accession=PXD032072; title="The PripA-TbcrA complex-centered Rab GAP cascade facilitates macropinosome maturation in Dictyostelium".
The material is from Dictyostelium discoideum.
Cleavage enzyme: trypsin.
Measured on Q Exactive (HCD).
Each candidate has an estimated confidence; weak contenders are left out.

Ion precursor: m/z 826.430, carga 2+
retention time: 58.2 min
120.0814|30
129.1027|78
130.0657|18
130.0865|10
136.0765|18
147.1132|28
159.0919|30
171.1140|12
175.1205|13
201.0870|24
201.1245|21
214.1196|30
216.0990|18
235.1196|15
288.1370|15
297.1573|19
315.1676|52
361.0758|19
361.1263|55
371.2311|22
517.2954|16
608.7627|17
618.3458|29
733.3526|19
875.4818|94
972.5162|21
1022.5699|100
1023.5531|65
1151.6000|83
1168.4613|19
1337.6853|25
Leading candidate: VNTWEFGSLTEQLK [very strong, 99%]
Mods: none
Formula: C75H114N18O24
Bond coverage: 8 of 13
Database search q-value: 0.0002
Protein match: S5 DRBM domain-containing protein (DDB_G0293090, Q54CA5)
Measured neutral mass: 1650.845 Da
Order taken from the database: V1-N2, G7-L9, E11-L13
Assignments:
y1: 147.1132
y4: 517.2954
y5: 618.3458
y8: 875.4818
y9: 1022.5699
y10: 1151.6000
y11: 1337.6853
b2: 214.1196
b3: 315.1676
y1-H2O: 129.1027
y1-NH3: 130.0865
y3-NH3: 371.2311
b3-H2O: 297.1573
internal-SL: 201.1245
internal-NT: 216.0990
internal-TW: 288.1370
imm(F): 120.0814
imm(W): 159.0919